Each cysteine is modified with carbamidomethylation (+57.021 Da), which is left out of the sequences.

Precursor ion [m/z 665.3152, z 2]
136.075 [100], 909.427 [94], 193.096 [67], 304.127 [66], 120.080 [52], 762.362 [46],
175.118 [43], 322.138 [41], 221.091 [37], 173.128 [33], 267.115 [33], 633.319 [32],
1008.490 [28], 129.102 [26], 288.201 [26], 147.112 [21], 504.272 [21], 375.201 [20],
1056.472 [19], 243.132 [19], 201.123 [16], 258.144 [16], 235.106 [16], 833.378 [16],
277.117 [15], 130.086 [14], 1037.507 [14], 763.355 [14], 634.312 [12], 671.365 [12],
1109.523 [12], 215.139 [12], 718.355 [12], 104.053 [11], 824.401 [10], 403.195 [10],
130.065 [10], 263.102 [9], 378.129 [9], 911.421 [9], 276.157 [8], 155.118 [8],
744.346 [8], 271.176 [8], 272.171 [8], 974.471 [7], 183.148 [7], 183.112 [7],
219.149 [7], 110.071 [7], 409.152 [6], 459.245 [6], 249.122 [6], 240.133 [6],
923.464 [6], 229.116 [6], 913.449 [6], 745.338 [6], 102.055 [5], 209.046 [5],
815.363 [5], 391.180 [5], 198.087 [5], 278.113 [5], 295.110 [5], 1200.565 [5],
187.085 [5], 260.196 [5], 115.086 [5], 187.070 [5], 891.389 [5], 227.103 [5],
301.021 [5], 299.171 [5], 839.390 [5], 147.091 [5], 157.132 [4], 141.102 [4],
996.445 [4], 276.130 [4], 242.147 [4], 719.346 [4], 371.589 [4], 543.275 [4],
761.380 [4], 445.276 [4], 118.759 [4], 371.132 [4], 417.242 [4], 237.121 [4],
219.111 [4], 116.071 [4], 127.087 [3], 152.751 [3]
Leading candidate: GYTVFEESELR, 0.99
Mods: none; Formula: C59H88N14O21; Calculated monoisotopic mass: 1328.6248 Da; Error: -6.8 ppm; Share of listed intensity explained: 59%; Backbone bonds with an ion: 9 of 10; Source protein: Outer membrane protein assembly factor BamA (NITMOv2_3540, A0A0K2GH52); Protein positions: 304-314; Protein's organism: Nitrospira moscoviensis; Observed mass: 1328.616 Da; Order taken from the database: G1-Y2
Interpreted peaks: 175.118 [y(1) +R], 288.201 [y(2) +L], 417.242 [y(3) +E], 504.272 [y(4) +S], 633.319 [y(5) +E], 762.362 [y(6) +E], 909.427 [y(7) +F], 1008.490 [y(8) +V], 221.091 [b(2) +GY], 322.138 [b(3) +T], 271.176 [y(2)-NH3], 744.346 [y(6)-H2O], 745.338 [y(6)-NH3], 304.127 [b(3)-H2O], 403.195 [b(4)-H2O], 193.096 [a(2)], 173.128 [int. TV-CO], 183.112 [int. TV-H2O], 201.123 [int. TV], 215.139 [int. EL-CO], 243.132 [int. EL], 249.122 [int. FE-CO], 277.117 [int. FE], 102.055 [imm E], 120.080 [imm F], 136.075 [imm Y]

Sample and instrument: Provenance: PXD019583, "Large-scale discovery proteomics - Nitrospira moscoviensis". The sample originates from Nitrospira moscoviensis. The sample: run type: fraction series; strain: M-1; genome: NZ_CP011801.1; material: cells; medium: NOB mineral salts medium with nitrite; setting: membrane bioreactor, steady state; extract: soluble protein fraction, high pH reversed-phase fractionated; fraction: high pH fraction 3. The proteins were cleaved with trypsin. The mass spectrometer was Q Exactive.